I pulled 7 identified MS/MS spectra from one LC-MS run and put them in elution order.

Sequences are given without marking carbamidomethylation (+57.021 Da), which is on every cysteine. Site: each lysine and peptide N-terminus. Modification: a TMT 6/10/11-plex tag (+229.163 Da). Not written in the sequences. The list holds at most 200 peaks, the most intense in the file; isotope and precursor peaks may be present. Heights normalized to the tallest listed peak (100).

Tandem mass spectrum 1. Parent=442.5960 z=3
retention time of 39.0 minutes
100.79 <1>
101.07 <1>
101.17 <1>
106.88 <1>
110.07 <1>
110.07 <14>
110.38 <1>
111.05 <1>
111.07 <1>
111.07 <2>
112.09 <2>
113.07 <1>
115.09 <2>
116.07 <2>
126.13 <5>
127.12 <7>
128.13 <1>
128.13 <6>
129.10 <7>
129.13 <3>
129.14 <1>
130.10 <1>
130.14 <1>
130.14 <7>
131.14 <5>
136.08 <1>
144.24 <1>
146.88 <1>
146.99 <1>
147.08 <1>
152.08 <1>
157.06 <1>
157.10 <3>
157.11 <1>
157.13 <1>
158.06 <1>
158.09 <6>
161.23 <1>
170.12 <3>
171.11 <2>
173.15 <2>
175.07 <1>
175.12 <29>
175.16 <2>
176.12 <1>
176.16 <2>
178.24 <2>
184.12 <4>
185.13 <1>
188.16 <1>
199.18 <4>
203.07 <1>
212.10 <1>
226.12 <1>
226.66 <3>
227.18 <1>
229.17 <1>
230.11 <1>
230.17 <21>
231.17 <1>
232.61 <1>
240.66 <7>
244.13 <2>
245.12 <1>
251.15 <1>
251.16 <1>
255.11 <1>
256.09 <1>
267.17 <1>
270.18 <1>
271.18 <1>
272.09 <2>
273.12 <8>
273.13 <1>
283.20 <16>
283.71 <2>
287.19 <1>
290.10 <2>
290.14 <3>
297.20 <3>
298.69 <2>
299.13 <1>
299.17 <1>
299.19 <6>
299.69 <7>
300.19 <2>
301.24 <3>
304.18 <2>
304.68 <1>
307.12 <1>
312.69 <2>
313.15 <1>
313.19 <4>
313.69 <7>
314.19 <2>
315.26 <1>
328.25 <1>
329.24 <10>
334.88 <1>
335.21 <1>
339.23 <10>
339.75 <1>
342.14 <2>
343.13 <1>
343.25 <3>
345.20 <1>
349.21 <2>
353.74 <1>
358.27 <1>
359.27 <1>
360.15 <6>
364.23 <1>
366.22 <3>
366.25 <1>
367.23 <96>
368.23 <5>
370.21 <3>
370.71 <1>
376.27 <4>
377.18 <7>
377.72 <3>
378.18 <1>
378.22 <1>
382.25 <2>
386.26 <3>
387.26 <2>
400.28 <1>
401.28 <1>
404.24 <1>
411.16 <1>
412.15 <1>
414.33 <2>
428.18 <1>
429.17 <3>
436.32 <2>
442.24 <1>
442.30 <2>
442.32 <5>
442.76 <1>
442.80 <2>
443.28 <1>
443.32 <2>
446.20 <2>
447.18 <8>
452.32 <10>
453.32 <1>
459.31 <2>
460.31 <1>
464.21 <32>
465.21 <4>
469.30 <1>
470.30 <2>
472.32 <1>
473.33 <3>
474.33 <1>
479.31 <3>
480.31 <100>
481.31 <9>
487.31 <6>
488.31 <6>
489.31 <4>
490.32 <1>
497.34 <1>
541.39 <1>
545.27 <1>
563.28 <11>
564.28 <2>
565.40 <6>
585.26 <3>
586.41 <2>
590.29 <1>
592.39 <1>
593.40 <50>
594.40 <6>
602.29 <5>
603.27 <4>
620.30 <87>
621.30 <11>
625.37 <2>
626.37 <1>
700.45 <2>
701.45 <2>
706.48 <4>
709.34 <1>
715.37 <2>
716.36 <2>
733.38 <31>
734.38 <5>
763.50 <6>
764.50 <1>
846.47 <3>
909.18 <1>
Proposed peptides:
* HLLIGVSSDR (prob. 99%)
Molecular formula: C55[13C]4H101N16[15N]O17
Explained intensity: 76%
Taxon: Felis catus
Peak assignments: {"480.31": "b2+", "367.23": "b1+", "620.30": "y6+", "593.40": "b3+", "464.21": "y4+", "733.38": "y7+", "175.12": "y1+", "230.17": "intact tag", "110.07": "imm H", "563.28": "y5+", "621.30": "y6+ 13C", "339.23": "a1+", "452.32": "a2+", "481.31": "b2+ 13C", "273.12": "y2-NH3+", "447.18": "y4-NH3+", "377.18": "y3+", "240.66": "b2++", "129.10": "internal GV-CO", "130.14": "reporter ion", "127.12": "reporter ion", "763.50": "b5+", "594.40": "b3+ 13C", "158.09": "y1-NH3+", "128.13": "reporter ion", "565.40": "a3+", "360.15": "y3-NH3+", "126.13": "reporter ion", "734.38": "y7+ 13C", "368.23": "b1+ 13C", "131.14": "reporter ion", "602.29": "y6-H2O+", "199.18": "internal LL-CO", "465.21": "y4+ 13C", "603.27": "y6-NH3+", "184.12": "b1++", "706.48": "b4+", "297.20": "b3++", "129.13": "reporter ion", "157.10": "internal GV", "290.14": "y2+", "846.47": "y8+", "112.09": "imm R-NH3", "244.13": "internal GVS", "715.37": "y7-H2O+", "446.20": "y4-H2O+", "716.36": "y7-NH3+", "272.09": "internal SSD-H2O", "382.25": "b5++", "564.28": "y5+ 13C", "171.11": "internal IG", "290.10": "internal SSD", "157.11": "y1-H2O+", "176.12": "y1+ 13C", "545.27": "y5-H2O+", "157.06": "internal SS-H2O", "231.17": "intact tag 13C", "175.07": "internal SS", "130.14": "reporter ion", "147.08": "internal SS-CO", "226.12": "internal GVS-H2O", "270.18": "internal IGV", "227.18": "internal LL", "273.13": "y5-H2O++", "203.07": "internal SD", "128.13": "reporter ion", "764.50": "b5+ 13C", "378.18": "y3+ 13C", "353.74": "b4++", "129.14": "reporter ion", "453.32": "a2+ 13C", "232.61": "y4++"}

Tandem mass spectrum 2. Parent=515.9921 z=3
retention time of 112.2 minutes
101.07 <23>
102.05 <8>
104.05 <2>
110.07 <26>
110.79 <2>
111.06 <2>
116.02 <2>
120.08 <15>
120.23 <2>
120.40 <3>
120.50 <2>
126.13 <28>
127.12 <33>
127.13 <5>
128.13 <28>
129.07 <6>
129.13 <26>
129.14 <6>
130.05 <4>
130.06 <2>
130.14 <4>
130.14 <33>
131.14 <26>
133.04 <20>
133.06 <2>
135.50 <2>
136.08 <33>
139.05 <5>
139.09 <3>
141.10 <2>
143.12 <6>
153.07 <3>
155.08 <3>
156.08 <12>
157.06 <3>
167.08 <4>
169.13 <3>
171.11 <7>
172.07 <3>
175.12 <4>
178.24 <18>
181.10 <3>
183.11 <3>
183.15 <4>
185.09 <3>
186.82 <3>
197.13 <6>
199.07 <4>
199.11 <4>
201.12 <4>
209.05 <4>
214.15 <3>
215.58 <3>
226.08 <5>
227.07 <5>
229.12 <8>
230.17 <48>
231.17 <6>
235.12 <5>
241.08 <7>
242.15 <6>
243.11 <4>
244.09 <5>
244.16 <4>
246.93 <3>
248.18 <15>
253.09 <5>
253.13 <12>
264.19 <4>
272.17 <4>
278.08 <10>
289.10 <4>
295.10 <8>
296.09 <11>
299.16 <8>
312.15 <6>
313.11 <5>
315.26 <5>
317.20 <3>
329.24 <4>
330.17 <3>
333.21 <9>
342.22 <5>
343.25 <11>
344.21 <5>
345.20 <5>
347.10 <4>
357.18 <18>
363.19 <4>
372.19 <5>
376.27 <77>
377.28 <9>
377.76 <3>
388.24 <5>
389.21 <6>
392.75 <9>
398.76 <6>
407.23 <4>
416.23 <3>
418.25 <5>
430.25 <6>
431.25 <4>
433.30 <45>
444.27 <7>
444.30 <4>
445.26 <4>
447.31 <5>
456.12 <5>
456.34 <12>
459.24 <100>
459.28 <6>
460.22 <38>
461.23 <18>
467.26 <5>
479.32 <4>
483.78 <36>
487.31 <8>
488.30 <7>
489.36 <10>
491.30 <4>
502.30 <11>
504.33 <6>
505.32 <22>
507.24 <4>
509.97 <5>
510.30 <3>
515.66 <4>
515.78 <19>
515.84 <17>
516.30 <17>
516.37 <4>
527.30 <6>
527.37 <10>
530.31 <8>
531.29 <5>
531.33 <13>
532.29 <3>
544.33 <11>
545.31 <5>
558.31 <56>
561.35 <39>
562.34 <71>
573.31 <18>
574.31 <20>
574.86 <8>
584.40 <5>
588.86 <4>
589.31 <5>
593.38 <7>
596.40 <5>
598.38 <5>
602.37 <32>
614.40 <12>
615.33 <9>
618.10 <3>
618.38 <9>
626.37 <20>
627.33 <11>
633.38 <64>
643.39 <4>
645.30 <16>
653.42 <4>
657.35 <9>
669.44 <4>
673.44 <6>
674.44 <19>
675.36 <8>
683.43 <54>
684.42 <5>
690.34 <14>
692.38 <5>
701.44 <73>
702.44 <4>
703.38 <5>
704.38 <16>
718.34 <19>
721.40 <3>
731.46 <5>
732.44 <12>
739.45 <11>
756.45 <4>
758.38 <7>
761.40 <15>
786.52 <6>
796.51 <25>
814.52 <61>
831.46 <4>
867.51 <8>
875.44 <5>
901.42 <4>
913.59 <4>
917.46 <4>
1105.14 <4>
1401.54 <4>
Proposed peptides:
* LIASSLVAGEK (prob. 99%)
Molecular formula: C64[13C]8H126N14[15N]2O20
Explained intensity: 38%
Taxon: Felis catus
Peak assignments: {"376.27": "y1+", "701.44": "b5+", "562.34": "y3+", "633.38": "y4+", "814.52": "b6+", "683.43": "b5-H2O+", "230.17": "intact tag", "130.14": "reporter ion", "127.12": "reporter ion", "128.13": "reporter ion", "126.13": "reporter ion", "129.13": "reporter ion", "131.14": "reporter ion", "796.51": "b6-H2O+", "505.32": "y2+", "357.18": "internal VAGE", "456.34": "b2+", "614.40": "b4+", "732.44": "y5+", "544.33": "y3-H2O+", "343.25": "b1+", "527.37": "b3+", "377.28": "y1+ 13C", "102.05": "imm E", "487.31": "y2-H2O+", "786.52": "a6+", "673.44": "a5+", "231.17": "intact tag 13C", "129.14": "reporter ion", "684.42": "b5-H2O+ 13C", "596.40": "b4-H2O+", "545.31": "y3-NH3+", "315.26": "a1+", "127.13": "reporter ion", "913.59": "b7+", "244.16": "y2-H2O++", "130.14": "reporter ion", "702.44": "b5+ 13C"}

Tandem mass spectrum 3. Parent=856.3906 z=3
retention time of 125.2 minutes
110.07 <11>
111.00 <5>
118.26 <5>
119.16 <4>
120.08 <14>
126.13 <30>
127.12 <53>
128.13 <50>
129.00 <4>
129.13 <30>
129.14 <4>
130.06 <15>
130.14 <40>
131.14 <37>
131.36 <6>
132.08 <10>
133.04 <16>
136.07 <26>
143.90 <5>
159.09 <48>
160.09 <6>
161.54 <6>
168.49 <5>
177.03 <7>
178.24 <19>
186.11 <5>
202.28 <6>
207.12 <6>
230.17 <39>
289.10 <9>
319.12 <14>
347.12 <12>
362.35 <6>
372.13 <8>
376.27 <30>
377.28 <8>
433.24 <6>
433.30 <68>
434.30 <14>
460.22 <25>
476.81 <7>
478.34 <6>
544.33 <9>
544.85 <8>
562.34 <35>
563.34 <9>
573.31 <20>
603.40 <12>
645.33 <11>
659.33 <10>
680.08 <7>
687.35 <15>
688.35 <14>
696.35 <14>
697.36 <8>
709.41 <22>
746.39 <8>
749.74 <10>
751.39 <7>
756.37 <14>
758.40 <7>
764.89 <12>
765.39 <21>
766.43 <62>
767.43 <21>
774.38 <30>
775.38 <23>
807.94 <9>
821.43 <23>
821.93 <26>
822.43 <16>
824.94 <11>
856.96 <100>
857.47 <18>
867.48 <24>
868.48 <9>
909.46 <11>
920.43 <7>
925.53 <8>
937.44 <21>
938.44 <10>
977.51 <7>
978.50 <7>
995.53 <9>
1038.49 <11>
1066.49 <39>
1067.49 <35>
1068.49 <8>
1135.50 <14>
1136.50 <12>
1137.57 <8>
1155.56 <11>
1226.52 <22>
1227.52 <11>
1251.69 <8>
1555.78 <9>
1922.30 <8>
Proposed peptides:
* DDINSYECWCQTGFEGK (prob. 99%)
Molecular formula: C105[13C]8H165N25[15N]2O37S2
Explained intensity: 65%
Taxon: Felis catus
Peak assignments: {"433.30": "y2+", "766.43": "y5+", "127.12": "reporter ion", "128.13": "reporter ion", "159.09": "imm W", "130.14": "reporter ion", "1066.49": "b7+", "230.17": "intact tag", "131.14": "reporter ion", "1067.49": "b7+ 13C", "562.34": "y3+", "376.27": "y1+", "126.13": "reporter ion", "129.13": "reporter ion", "774.38": "b5+", "136.07": "imm Y", "460.22": "b2+", "867.48": "y6+", "775.38": "b5+ 13C", "709.41": "y4+", "1226.52": "b8+", "937.44": "b6+", "767.43": "y5+ 13C", "573.31": "b3+", "133.04": "imm C(cam)", "687.35": "b4+", "756.37": "b5-H2O+", "434.30": "y2+ 13C", "120.08": "imm F", "319.12": "internal CW-CO", "347.12": "internal CW", "909.46": "a6+", "1227.52": "b8+ 13C", "1038.49": "a7+", "1155.56": "y8+", "938.44": "b6+ 13C", "544.33": "y3-H2O+", "289.10": "internal CQ", "868.48": "y6+ 13C", "563.34": "y3+ 13C", "995.53": "y7+", "746.39": "a5+", "1068.49": "b7+ 13C2", "377.28": "y1+ 13C", "978.50": "y7-NH3+", "977.51": "y7-H2O+", "160.09": "imm W 13C", "129.14": "reporter ion"}

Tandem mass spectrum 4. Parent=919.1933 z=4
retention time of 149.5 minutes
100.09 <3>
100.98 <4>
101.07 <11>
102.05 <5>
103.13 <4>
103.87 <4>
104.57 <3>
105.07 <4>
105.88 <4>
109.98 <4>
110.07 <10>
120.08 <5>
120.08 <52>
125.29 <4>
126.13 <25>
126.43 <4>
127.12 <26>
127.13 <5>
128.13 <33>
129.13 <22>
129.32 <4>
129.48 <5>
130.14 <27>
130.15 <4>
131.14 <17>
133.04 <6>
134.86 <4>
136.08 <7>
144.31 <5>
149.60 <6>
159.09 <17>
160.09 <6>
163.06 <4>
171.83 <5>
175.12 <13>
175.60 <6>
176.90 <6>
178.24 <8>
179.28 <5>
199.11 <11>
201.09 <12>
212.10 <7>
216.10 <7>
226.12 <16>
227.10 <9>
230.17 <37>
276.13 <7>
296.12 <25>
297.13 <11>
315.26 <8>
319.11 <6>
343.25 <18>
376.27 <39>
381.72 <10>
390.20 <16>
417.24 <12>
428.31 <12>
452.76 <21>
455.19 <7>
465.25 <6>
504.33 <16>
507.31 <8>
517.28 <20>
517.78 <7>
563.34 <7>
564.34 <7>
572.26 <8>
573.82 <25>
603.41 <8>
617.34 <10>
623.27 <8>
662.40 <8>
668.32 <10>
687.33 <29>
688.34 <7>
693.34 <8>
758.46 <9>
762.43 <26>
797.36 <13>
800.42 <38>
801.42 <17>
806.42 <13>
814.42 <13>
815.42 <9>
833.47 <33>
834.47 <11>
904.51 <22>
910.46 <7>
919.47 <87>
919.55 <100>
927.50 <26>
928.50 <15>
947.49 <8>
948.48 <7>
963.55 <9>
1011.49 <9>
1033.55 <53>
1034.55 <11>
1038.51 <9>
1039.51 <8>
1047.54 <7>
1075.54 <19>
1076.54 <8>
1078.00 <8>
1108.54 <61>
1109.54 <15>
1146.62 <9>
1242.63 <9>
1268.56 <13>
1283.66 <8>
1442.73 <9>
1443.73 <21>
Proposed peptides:
* VVYGGGAAEISCALAVSQEADQCPTLEQYAMR (prob. 90%)
Molecular formula: C153[13C]4H250N41[15N]O53S3
Explained intensity: 34%
Peak assignments: {"1108.54": "y9+", "1033.55": "b9+", "230.17": "intact tag", "128.13": "reporter ion", "833.47": "b7+", "130.14": "reporter ion", "762.43": "b6+", "127.12": "reporter ion", "126.13": "reporter ion", "904.51": "b8+", "129.13": "reporter ion", "131.14": "reporter ion", "1109.54": "y9+ 13C", "1268.56": "y10+", "797.36": "y6+", "175.12": "y1+", "428.31": "b2+", "101.07": "imm Q", "834.47": "b7+ 13C", "1034.55": "b9+ 13C", "668.32": "y5+", "1146.62": "b10+", "1011.49": "y8+", "910.46": "y7+", "136.08": "imm Y", "319.11": "internal SCA", "133.04": "imm C(cam)", "102.05": "imm E", "127.13": "reporter ion", "130.15": "reporter ion"}

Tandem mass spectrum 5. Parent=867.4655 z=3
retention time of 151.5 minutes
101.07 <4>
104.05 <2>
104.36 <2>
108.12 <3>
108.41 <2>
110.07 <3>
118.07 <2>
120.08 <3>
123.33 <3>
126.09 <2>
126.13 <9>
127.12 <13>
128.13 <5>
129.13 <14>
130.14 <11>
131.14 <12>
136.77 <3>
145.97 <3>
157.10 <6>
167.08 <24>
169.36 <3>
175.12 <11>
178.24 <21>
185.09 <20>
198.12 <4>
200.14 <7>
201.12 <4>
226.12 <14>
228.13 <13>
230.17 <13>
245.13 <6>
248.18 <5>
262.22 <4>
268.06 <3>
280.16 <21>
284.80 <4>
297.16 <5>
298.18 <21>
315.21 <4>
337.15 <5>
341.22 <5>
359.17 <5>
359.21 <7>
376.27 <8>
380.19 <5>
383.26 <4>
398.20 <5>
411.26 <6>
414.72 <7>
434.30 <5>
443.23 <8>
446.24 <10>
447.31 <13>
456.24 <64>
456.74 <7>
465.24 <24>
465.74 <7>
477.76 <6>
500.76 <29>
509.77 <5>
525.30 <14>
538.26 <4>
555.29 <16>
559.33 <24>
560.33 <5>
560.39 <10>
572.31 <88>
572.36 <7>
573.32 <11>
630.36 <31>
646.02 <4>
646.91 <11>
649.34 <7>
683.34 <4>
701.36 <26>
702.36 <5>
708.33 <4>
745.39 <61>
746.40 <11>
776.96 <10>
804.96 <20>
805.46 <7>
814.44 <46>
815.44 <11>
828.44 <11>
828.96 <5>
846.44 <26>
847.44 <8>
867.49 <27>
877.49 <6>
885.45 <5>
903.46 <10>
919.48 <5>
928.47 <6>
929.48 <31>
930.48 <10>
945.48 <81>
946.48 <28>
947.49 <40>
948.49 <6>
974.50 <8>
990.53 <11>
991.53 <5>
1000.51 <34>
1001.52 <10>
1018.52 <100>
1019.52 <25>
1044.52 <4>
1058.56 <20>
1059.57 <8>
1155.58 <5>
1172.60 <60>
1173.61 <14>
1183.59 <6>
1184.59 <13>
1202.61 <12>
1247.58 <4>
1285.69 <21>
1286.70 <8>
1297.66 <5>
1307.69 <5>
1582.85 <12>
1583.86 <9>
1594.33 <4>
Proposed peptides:
* ESLADTTAPSLINIMIEPQATR (prob. 99%)
Molecular formula: C109[13C]4H191N28[15N]O38S
Explained intensity: 73%
Taxon: Felis catus
Peak assignments: {"1018.52": "b8+", "572.31": "y5+", "945.48": "y8+", "745.39": "b5+", "1172.60": "y10+", "814.44": "y7+", "947.49": "b7+", "1000.51": "b8-H2O+", "630.36": "b4+", "929.48": "b7-H2O+", "946.48": "y8+ 13C", "701.36": "y6+", "846.44": "b6+", "1019.52": "b8+ 13C", "559.33": "b3+", "167.08": "internal PS-H2O", "280.16": "internal PSL-H2O", "298.18": "internal PSL", "1285.69": "y11+", "1058.56": "y9+", "185.09": "internal PS", "555.29": "y5-NH3+", "129.13": "reporter ion", "1173.61": "y10+ 13C", "226.12": "internal PQ", "525.30": "internal PSLIN", "1184.59": "b10-H2O+", "228.13": "internal IN", "230.17": "intact tag", "127.12": "reporter ion", "1582.85": "y14+", "1202.61": "b10+", "131.14": "reporter ion", "130.14": "reporter ion", "573.32": "y5+ 13C", "746.40": "b5+ 13C", "175.12": "y1+", "815.44": "y7+ 13C", "990.53": "a8+", "930.48": "b7-H2O+ 13C", "1001.52": "b8-H2O+ 13C", "446.24": "b2+", "126.13": "reporter ion", "1583.86": "y14+ 13C", "1059.57": "y9+ 13C", "1286.70": "y11+ 13C", "847.44": "b6+ 13C", "200.14": "internal IN-CO", "359.21": "b1+", "245.13": "internal IM", "157.10": "internal PS-CO", "948.49": "b7+ 13C", "411.26": "internal PSLI", "359.17": "internal NIM", "560.33": "b3+ 13C", "919.48": "y17-H2O++", "991.53": "a8+ 13C", "128.13": "reporter ion", "1155.58": "y10-NH3+", "398.20": "internal PQAT", "702.36": "y6+ 13C", "341.22": "internal LIN", "297.16": "internal PQA", "683.34": "y6-H2O+", "101.07": "imm Q", "201.12": "internal SL", "198.12": "internal PQ-CO", "104.05": "imm M"}

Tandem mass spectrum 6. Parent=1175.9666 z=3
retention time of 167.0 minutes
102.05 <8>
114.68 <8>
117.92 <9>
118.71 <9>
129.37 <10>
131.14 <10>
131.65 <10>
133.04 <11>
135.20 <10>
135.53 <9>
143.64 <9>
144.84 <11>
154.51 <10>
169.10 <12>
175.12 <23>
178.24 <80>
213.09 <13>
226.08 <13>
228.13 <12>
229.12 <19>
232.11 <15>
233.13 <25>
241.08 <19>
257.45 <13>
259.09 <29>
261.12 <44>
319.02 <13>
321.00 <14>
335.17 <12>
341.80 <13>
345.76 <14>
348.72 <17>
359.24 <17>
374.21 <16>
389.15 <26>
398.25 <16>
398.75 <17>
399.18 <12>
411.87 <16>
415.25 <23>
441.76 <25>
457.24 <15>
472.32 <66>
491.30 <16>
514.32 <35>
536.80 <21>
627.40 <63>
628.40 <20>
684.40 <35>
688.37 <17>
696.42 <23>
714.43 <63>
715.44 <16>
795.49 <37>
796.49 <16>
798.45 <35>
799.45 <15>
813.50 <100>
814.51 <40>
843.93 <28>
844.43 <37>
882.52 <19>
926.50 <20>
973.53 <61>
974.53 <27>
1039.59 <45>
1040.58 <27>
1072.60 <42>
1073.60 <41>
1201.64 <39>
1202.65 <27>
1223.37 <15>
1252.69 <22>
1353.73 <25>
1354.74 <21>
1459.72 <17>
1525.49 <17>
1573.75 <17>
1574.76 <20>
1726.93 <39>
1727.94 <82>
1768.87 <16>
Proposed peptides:
* GQVLSVCVEEENIIPYITNVLQNPDLALR (prob. 99%)
Molecular formula: C153[13C]4H258N39[15N]O49S
Explained intensity: 63%
Taxon: Felis catus
Peak assignments: {"813.50": "b6+", "472.32": "y4+", "627.40": "b4+", "714.43": "b5+", "973.53": "b7+", "1039.59": "y9+", "261.12": "internal PY", "1072.60": "b8+", "1073.60": "b8+ 13C", "814.51": "b6+ 13C", "1726.93": "y15+", "1201.64": "b9+", "795.49": "b6-H2O+", "684.40": "y6+", "514.32": "b3+", "798.45": "y7+", "259.09": "internal EE", "1040.58": "y9+ 13C", "974.53": "b7+ 13C", "1202.65": "b9+ 13C", "389.15": "internal CVE", "233.13": "internal PY-CO", "175.12": "y1+", "696.42": "b5-H2O+", "415.25": "b2+", "1252.69": "y11+", "628.40": "b4+ 13C", "926.50": "y8+", "229.12": "internal VE", "241.08": "internal EE-H2O", "359.24": "y3+", "1459.72": "b11+", "688.37": "internal PYITNV", "374.21": "internal IPY", "715.44": "b5+ 13C", "796.49": "b6-H2O+ 13C", "799.45": "y7+ 13C", "213.09": "internal PD", "228.13": "internal QV", "133.04": "imm C(cam)", "131.14": "reporter ion", "102.05": "imm E"}

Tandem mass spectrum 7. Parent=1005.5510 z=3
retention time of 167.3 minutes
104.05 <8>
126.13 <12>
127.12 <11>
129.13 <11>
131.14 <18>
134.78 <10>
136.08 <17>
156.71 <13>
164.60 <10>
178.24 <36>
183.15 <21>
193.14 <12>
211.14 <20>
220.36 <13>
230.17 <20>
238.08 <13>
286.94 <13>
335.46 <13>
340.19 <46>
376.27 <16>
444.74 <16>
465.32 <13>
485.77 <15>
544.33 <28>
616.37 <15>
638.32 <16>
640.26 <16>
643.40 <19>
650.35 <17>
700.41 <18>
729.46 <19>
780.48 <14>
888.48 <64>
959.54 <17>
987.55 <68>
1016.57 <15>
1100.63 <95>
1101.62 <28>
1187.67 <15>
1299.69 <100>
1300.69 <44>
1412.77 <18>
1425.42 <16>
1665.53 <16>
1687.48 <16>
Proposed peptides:
* SNLVGMGVIPLEYLPGETADILGLTGR (prob. 90%)
Molecular formula: C132[13C]4H225N32[15N]O41S
Explained intensity: 70%
Taxon: Felis catus
Peak assignments: {"1299.69": "y13+", "1100.63": "b9+", "987.55": "b8+", "888.48": "b7+", "340.19": "internal PLE", "1300.69": "y13+ 13C", "1101.62": "b9+ 13C", "544.33": "b3+", "183.15": "internal IP-CO", "230.17": "intact tag", "211.14": "internal IP", "643.40": "b4+", "729.46": "y7+", "1412.77": "y14+", "700.41": "b5+", "131.14": "reporter ion", "136.08": "imm Y", "650.35": "y13++", "1016.57": "y10+", "616.37": "y6+", "126.13": "reporter ion", "127.12": "reporter ion", "129.13": "reporter ion", "104.05": "imm M"}

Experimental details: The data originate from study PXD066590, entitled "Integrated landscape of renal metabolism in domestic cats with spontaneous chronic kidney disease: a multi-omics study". Organism: Felis catus. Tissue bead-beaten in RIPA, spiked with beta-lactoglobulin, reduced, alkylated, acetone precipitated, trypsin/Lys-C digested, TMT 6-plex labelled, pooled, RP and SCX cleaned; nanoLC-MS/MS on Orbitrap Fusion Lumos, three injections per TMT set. Digest: trypsin. Spectrometer: Orbitrap Fusion Lumos.